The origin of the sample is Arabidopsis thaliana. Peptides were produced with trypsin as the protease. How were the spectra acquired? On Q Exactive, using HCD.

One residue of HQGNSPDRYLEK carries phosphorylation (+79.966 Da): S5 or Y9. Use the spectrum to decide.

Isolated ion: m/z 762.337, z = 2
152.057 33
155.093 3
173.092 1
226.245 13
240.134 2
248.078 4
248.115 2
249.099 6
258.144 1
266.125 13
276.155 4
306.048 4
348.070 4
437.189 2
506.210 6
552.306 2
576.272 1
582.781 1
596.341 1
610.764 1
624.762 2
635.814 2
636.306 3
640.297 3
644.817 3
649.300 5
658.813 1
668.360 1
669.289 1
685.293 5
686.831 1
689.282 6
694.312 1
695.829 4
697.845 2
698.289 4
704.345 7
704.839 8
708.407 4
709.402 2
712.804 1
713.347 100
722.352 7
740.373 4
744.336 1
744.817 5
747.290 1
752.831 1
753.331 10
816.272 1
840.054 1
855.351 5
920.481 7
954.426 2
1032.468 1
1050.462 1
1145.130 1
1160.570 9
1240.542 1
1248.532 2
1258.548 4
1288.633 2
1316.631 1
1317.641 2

It is S5, and not Y9, that fits y4 at 552.306, y5 at 708.407 and y7 at 920.481. Modified at S5: HQGNS(+79.97)PDRYLEK.

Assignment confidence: near certain, 99%
Matched peaks: 276.155 [y2 +EK] | 552.306 [y4 +YL] | 708.407 [y5 +R] | 920.481 [y7 +PD] | 1258.548 [y10 +GNS(+79.97)] | 266.125 [b2 +HQ] | 437.189 [b4 +GN] | 816.272 [b7 +S(+79.97)PD] | 1248.532 [b10 +RYL] | 624.762 [b10^2] | 689.282 [b11^2 +E] | 258.144 [y2-H2O] | 1160.570 [y10-H3PO4] | 1240.542 [y10-H2O] | 1288.633 [y11-H3PO4] | 644.817 [y11-H3PO4^2] | 685.293 [y11-NH3^2] | 248.115 [b2-H2O] | 249.099 [b2-NH3] | 506.210 [b5-H3PO4] | 640.297 [b11-H3PO4^2] | 713.347 [prec-H3PO4^2] | 753.331 [prec-H2O^2]